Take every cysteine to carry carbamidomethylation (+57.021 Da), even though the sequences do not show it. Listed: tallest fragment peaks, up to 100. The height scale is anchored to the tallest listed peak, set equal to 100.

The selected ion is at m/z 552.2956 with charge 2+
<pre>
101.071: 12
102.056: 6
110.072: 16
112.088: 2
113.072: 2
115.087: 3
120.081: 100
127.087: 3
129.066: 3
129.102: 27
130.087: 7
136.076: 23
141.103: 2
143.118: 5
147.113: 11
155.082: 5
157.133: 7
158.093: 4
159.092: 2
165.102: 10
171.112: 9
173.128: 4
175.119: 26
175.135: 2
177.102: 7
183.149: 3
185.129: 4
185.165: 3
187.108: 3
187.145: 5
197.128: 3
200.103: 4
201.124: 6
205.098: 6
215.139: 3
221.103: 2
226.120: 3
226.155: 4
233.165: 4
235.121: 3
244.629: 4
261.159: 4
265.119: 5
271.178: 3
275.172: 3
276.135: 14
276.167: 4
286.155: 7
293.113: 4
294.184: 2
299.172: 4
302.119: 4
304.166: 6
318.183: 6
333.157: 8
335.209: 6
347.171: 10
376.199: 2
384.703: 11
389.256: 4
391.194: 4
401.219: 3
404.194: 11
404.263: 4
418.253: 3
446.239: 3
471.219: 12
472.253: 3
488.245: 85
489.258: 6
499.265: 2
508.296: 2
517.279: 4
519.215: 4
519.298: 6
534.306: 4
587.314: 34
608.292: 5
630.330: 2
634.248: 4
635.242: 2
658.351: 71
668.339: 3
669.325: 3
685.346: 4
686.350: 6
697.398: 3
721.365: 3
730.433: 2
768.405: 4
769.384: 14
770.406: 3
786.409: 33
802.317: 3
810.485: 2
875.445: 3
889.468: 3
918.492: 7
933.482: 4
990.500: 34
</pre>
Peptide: IGFQAVPSER, probability 0.99
Mods: none
Calculated monoisotopic mass: 1102.5771 Da
Error: -0.4 ppm
Bonds covered: 9 of 9
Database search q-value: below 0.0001
Source protein: Myosin light chain kinase 2, skeletal/cardiac muscle (Mylk2, Q8VCR8)
Residues: 245-254
Taxon: Mus musculus
Residues the ladder does not order: none
Fragment annotation:
175.119: y1
304.166: y2
391.194: y3
488.245: y4
587.314: y5
658.351: y6
786.409: y7
933.482: y8
990.500: y9
171.112: b2
318.183: b3
446.239: b4
517.279: b5
158.093: y1-NH3
286.155: y2-H2O
471.219: y4-NH3
768.405: y7-H2O
769.384: y7-NH3
384.703: y7-H2O^2
499.265: b5-H2O
143.118: a2
177.102: internal-GF-CO
197.128: internal-VP
200.103: internal-QA
205.098: internal-GF
276.135: internal-FQ
299.172: internal-QAV
333.157: internal-GFQ
347.171: internal-FQA
404.194: internal-GFQA
101.071: Imm-Q
102.056: Imm-E
112.088: Imm-R-NH3
120.081: Imm-F

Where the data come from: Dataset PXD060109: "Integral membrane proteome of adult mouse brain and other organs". Derived from Mus musculus. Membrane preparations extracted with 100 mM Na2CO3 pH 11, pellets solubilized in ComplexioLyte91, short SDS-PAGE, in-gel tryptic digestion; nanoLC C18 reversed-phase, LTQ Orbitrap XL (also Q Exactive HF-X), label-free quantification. Recorded for this sample: genotype: wild type; material: skeletal muscle; extract: integral membrane fraction (carbonate-extracted); time: adult. Proteolysis: trypsin.